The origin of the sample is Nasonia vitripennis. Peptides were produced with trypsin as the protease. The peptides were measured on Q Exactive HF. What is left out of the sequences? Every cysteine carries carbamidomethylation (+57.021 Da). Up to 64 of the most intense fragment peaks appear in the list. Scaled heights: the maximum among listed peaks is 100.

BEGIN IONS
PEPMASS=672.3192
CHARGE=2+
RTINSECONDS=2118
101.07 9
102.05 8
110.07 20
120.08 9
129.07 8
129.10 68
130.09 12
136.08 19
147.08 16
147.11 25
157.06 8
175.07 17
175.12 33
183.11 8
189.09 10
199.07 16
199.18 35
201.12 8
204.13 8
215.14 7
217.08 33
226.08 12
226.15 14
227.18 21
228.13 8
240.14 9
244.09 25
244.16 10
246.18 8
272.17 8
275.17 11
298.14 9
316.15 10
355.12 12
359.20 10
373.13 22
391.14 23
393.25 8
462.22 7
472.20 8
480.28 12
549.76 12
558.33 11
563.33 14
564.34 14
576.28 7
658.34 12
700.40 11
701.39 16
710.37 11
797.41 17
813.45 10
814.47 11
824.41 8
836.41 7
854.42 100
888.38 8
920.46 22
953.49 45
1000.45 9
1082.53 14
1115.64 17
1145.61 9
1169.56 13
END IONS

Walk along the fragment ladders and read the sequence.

Given a precursor m/z of 672.3192 and a charge of 2+, the neutral mass equals 1342.624 Da.

Stepping through the y ions from the C-terminus, beginning from water plus a proton (19.018):
y1 147.11: +128.09 = K
y2 246.18: +99.07 = V
y3 393.25: +147.07 = F
y4 480.28: +87.03 = S
y6 710.37: +230.09 = tentatively E + T, or M + V, order unknown
y7 797.41: +87.04 = S
y8 854.42: +57.01 = G
y9 953.49: +99.07 = V
y10 1082.53: +129.04 = E
y11 1169.56: +87.03 = S
Final y -> MH+: 174.07 = a gap consistent with S + S

Stepping through the b ions from the N-terminus, beginning from a proton (1.007):
b2 175.07: +174.06 = a gap consistent with S + S
b4 391.14: +216.07 = tentatively D + T, or E + S, order unknown

Reading, N- to C-terminus: <gap 174.06>SEVGS<gap 230.09>SFVK (unresolved stretches are given as masses).

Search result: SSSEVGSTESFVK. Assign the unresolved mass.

SS weighs 174.064, for the gap of 174.06.
TE weighs 230.090, for the gap of 230.09.
The whole peptide comes to 1342.625 Da, against 1342.624 measured.

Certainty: very high, 99%
Assignments: y1 = 147.11, y2 = 246.18, y3 = 393.25, y4 = 480.28, y6 = 710.37, y7 = 797.41, y8 = 854.42, y9 = 953.49, y10 = 1082.53, y11 = 1169.56, b2 = 175.07, b4 = 391.14, y1-18 = 129.10, y1-17 = 130.09, y8-18 = 836.41, y11-18(2+) = 576.28, b2-18 = 157.06, b3-18 = 244.09, b4-18 = 373.13, b5-18 = 472.20, a2 = 147.08, int SEV-18 = 298.14, int SEV = 316.15, imm(E) = 102.05, imm(F) = 120.08